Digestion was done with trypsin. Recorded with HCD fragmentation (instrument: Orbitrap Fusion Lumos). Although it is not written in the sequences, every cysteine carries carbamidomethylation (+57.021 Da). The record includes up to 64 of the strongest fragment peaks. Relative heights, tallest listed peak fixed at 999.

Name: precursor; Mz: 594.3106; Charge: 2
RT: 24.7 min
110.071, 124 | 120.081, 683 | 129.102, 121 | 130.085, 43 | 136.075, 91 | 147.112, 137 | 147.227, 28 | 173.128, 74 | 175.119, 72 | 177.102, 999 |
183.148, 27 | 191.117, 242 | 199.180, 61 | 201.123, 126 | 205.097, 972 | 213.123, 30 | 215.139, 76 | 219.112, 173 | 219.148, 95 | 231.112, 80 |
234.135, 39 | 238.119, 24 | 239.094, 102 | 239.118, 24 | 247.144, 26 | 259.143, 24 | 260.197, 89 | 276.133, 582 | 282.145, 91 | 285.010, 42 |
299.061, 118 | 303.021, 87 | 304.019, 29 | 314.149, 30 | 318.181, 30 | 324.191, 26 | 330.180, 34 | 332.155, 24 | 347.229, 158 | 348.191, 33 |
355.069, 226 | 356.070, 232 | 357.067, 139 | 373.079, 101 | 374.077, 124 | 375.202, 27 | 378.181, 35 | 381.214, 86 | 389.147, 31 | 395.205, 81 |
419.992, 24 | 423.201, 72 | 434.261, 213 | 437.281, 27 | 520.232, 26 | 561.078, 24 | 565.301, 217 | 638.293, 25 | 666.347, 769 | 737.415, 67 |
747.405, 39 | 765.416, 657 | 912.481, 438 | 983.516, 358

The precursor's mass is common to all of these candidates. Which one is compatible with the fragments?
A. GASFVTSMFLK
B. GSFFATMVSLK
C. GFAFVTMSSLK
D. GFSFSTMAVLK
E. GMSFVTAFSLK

Option C: GFAFVTMSSLK.

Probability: 99%
Annotated peaks:
* 147.112 = y_1
* 260.197 = y_2
* 347.229 = y_3
* 434.261 = y_4
* 565.301 = y_5
* 666.347 = y_6
* 765.416 = y_7
* 912.481 = y_8
* 983.516 = y_9
* 205.097 = b_2
* 276.133 = b_3
* 423.201 = b_4
* 129.102 = y_1-H2O
* 130.085 = y_1-NH3
* 747.405 = y_7-H2O
* 177.102 = a_2
* 395.205 = a_4
* 173.128 = internal VT-CO
* 191.117 = internal FA-CO
* 201.123 = internal VT
* 219.112 = internal FA
* 219.148 = internal FV-CO
* 247.144 = internal FV
* 318.181 = internal AFV
* 330.180 = internal FVT-H2O
* 348.191 = internal FVT
* 120.081 = immonium F